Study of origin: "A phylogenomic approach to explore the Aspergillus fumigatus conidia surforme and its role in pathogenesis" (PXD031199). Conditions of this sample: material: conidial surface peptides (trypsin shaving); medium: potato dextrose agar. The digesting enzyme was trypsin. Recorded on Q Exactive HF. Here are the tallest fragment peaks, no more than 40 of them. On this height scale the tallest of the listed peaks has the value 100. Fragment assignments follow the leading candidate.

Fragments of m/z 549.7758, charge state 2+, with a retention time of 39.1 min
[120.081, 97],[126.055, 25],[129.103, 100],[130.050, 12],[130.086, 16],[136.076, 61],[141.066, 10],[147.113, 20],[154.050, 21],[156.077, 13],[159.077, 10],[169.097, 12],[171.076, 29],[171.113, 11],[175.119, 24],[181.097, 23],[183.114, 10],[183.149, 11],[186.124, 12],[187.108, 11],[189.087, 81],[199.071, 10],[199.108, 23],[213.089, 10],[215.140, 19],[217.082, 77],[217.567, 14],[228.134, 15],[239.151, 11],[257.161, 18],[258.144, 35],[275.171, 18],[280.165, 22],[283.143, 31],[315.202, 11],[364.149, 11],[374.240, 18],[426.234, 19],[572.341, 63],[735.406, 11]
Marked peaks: 147.113 y1 +K | 275.171 y2 +Q | 374.240 y3 +V | 572.341 y5 +PT | 735.406 y6 +Y | 217.082 b2 +SE | 364.149 b3 +F | 129.103 y1-H2O | 130.086 y1-NH3 | 257.161 y2-H2O | 258.144 y2-NH3 | 199.071 b2-H2O | 189.087 a2 | 171.113 int(PT-CO) | 181.097 int(PT-H2O) | 199.108 int(PT) | 228.134 int(VQ) | 426.234 int(PTVQ) | 120.081 Imm-F | 136.076 Imm-Y
Sequences that fit:
#1 SEFYPTVQK (0.99)
Formula: C51H75N11O16
Theoretical neutral mass: 1097.5393 Da
Share of listed intensity explained: 70%
Cleavages seen: 6 of 8
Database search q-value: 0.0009
Cleavage: one end was not made by the enzyme
Order not shown by the fragments: S1-E2, P5-T6